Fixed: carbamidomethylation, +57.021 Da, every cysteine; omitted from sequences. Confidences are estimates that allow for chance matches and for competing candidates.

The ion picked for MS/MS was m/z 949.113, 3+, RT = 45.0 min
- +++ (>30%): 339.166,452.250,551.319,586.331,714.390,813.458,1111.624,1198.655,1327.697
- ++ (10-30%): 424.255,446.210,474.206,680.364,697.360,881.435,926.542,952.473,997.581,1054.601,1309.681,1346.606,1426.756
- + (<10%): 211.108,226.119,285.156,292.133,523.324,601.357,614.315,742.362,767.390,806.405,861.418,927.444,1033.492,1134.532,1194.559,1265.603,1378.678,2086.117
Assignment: SPVCNLAANVGTSDIPDWSYFEAFGK
Posterior probability: 60%
Interpreted peaks:
  861.418 y7
  1134.532 y9
  1346.606 y11
  742.362 b7
  927.444 b9

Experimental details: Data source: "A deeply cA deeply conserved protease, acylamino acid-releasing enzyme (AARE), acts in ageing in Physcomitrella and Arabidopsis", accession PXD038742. Recorded for this sample: organism: Physcomitrella patens. Digestion protease: trypsin. Instrument = Q Exactive.